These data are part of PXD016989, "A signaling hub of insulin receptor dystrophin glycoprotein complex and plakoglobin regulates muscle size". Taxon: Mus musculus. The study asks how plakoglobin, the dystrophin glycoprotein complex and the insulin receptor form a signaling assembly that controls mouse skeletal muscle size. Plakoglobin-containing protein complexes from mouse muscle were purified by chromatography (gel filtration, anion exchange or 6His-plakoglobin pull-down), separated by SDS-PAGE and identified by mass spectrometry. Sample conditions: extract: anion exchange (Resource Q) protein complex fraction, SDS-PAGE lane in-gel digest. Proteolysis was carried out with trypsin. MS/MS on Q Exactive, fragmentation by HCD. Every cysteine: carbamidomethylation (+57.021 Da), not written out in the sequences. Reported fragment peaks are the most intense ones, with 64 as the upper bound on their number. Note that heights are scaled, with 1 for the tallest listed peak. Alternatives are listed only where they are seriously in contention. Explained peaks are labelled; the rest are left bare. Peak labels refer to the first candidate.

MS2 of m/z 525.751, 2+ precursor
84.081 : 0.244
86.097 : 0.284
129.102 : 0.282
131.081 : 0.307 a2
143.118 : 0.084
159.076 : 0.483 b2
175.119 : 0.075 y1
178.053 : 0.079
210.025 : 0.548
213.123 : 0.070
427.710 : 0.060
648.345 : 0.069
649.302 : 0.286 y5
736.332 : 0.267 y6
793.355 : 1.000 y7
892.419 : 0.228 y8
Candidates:
  SAVGSGSW(ox)QR (0.70)
Measured neutral mass: 1049.487 Da